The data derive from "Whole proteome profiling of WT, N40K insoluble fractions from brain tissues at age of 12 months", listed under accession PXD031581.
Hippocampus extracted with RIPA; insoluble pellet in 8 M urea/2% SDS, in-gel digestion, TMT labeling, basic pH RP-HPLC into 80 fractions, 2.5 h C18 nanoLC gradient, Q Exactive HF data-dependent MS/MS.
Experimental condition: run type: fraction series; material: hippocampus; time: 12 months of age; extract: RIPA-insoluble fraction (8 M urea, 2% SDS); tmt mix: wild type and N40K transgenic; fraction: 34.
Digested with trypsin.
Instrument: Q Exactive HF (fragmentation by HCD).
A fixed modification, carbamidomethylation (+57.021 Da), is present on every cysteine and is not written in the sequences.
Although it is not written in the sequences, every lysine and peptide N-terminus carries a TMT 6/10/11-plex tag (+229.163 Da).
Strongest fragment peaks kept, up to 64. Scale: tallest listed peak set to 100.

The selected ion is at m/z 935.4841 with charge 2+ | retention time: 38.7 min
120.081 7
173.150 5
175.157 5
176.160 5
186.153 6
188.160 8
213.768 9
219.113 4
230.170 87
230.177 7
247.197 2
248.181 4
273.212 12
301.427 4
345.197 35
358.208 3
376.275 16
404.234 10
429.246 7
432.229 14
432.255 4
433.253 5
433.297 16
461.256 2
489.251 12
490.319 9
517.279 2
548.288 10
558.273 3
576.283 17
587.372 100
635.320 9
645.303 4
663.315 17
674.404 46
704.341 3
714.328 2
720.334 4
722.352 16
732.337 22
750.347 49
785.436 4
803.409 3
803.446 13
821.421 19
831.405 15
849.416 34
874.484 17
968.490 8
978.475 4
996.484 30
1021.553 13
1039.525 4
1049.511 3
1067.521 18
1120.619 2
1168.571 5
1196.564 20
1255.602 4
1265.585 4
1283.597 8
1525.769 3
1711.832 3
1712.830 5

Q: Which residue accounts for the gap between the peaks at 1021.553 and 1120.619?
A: For a gap of 99.066, the match is valine (V), with residue mass 99.068.

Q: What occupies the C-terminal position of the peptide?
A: K = lysine.

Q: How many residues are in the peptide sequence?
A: Peptide length = 15 residues.

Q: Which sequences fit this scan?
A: DSGSSSVFAESPGGK
Probability correct: 0.99
Close rivals: none found

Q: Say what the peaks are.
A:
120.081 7 imm. F
173.150 5 ?
175.157 5 ?
176.160 5 ?
186.153 6 ?
188.160 8 ?
213.768 9 ?
219.113 4 internal FA
230.170 87 intact tag
230.177 7 ?
247.197 2 ?
248.181 4 ?
273.212 12 ?
301.427 4 ?
345.197 35 b1
358.208 3 ?
376.275 16 y1
404.234 10 a2
429.246 7 ?
432.229 14 b2
432.255 4 ?
433.253 5 ?
433.297 16 y2
461.256 2 a3
489.251 12 b3
490.319 9 y3
517.279 2 ?
548.288 10 a4
558.273 3 b4-H2O
576.283 17 b4
587.372 100 y4
635.320 9 a5
645.303 4 b5-H2O
663.315 17 b5
674.404 46 y5
704.341 3 ?
714.328 2 ?
720.334 4 ?
722.352 16 a6
732.337 22 b6-H2O
750.347 49 b6
785.436 4 y6-H2O
803.409 3 ?
803.446 13 y6
821.421 19 a7
831.405 15 b7-H2O
849.416 34 b7
874.484 17 y7
968.490 8 a8
978.475 4 b8-H2O
996.484 30 b8
1021.553 13 y8
1039.525 4 a9
1049.511 3 b9-H2O
1067.521 18 b9
1120.619 2 y9
1168.571 5 a10
1196.564 20 b10
1255.602 4 a11
1265.585 4 b11-H2O
1283.597 8 b11
1525.769 3 y14
1711.832 3 ?
1712.830 5 ?

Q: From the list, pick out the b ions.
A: b1, b2, b3, b4, b5, b6, b7, b8, b9, b10 and b11.

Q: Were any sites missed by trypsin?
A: No missed sites.

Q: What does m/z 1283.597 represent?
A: It is b11 at m/z 1283.597: the first 11 residues (DSGSSSVFAES), charge 1+.

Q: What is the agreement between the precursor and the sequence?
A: The m/z calculates to 935.4834, so the error is +0.8 ppm.